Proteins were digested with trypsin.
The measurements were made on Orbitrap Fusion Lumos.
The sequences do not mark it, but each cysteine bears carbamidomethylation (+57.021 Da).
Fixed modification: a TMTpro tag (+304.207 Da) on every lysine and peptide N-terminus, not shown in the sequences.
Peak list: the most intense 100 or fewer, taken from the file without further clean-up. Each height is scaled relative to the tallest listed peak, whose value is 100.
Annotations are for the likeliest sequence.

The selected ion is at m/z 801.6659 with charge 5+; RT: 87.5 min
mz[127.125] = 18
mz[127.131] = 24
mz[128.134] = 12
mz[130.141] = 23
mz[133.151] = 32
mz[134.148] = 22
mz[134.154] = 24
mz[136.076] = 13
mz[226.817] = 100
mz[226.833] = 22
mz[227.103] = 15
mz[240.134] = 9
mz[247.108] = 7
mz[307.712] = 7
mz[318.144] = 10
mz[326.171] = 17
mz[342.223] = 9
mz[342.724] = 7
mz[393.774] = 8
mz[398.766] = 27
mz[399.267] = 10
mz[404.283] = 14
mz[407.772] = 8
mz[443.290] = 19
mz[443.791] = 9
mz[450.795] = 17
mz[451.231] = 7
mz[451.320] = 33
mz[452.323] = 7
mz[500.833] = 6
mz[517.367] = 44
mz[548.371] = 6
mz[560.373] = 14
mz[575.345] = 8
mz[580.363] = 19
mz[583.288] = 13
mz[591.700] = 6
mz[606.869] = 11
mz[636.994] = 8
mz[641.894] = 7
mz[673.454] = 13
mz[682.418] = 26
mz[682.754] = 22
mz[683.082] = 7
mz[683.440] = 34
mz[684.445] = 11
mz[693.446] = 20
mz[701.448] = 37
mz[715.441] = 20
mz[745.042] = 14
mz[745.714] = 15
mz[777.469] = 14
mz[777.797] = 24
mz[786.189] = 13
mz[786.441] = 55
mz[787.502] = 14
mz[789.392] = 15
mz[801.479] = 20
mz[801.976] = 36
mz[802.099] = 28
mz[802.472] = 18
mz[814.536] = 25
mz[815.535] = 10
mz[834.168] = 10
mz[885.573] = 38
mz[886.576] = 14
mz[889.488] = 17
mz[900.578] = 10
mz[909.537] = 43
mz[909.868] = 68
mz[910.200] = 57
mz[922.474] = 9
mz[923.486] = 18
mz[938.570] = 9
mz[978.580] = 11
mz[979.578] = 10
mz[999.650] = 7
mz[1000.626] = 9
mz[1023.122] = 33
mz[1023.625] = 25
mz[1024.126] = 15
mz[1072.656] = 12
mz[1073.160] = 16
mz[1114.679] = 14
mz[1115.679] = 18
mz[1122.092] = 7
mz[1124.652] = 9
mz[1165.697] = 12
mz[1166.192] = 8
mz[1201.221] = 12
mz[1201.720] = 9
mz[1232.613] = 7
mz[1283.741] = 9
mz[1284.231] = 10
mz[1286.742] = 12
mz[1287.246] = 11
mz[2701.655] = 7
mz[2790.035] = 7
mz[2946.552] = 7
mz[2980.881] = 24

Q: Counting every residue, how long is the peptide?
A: The peptide is 25 residues long.

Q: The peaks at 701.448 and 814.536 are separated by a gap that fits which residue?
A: Gap 113.088: leucine or isoleucine (L/I), residue mass 113.084.

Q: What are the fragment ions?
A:
451.320	y1 +K
580.363	y2 +E
606.869	y5++ +EAK
1023.122	y10++
682.418	y10+++
1072.656	y11++ +V
715.441	y11+++
1165.697	y12++ +W
777.469	y12+++
1201.221	y13++ +A
834.168	y14+++ +V
909.537	y16+++ +PE
404.283	b1 +V
517.367	b2 +I
701.448	b4 +PS
814.536	b5 +I
885.573	b6 +A
683.440	b4-H2O
673.454	a4
326.171	internal-PEV
583.288	internal-PEVAW
136.076	imm Y
127.125	reporter
127.131	reporter
128.134	reporter
130.141	reporter
133.151	reporter
134.148	reporter
134.154	reporter
452.323	y1 isotope
682.754	y10+++ isotope
684.445	b4-H2O isotope
777.797	y12+++ isotope
815.535	b5 isotope
886.576	b6 isotope
909.868	y16+++ isotope
910.200	y16+++ 2nd isotope
1023.625	y10++ isotope
1024.126	y10++ 2nd isotope
1073.160	y11++ isotope
1166.192	y12++ isotope
1201.720	y13++ isotope

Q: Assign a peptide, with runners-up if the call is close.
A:
- VIPSIAYTEPEVAWVGLTEKEAKEK [0.99]